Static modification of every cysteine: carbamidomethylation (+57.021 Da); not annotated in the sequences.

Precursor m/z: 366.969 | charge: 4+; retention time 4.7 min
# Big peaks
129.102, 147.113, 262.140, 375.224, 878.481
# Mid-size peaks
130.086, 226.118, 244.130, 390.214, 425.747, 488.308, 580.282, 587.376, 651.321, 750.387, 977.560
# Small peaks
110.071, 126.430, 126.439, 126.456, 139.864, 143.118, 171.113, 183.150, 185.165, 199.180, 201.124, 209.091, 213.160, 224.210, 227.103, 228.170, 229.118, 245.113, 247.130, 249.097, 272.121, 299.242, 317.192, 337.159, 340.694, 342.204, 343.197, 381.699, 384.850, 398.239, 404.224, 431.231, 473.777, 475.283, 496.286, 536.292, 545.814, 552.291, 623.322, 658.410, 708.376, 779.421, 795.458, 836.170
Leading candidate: VKDKAQHAVILDK (99%)
Modifications: none
Elemental formula: C65H113N19O19
Monoisotopic mass: 1463.8460 Da
Explained intensity: 73%
Cleavages seen: 10 of 12
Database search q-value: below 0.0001
From protein: 40S ribosomal protein S25 (SMACR_08177, A0A8S8ZLJ5)
Protein positions: 20-32
Organism: Sordaria macrospora
Neutral mass: 1463.847 Da
Order not shown by the fragments: K4-Q6
Identified fragments:
m/z 129.102: y1-H2O
m/z 262.140: y2
m/z 878.481: b8
m/z 375.224: y3
m/z 147.113: y1
m/z 488.308: y4
m/z 130.086: y1-NH3
m/z 977.560: b9
m/z 244.130: y2-H2O
m/z 587.376: y5
m/z 404.224: b7²⁺
m/z 110.071: imm. H
m/z 143.118: AV-CO internal
m/z 658.410: y6
m/z 245.113: y2-NH3
m/z 228.170: b2
m/z 431.231: b8-NH3²⁺
m/z 213.160: VI internal
m/z 398.239: y7²⁺
m/z 171.113: AV internal
m/z 337.159: AQH internal
m/z 795.458: y7
m/z 342.204: y12⁴⁺
m/z 545.814: b10²⁺
m/z 229.118: LD internal
m/z 201.124: LD-CO internal
m/z 343.197: b3
m/z 185.165: VI-CO internal

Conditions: The biological source of the sample is Sordaria macrospora. The sample: strain: R19027 (wild type); genotype: wild type; genome: PRJNA391581; material: mycelium; time: 7 days; medium: BMM liquid medium; method: trypsin digestion, pH 8. Digestion enzyme: trypsin.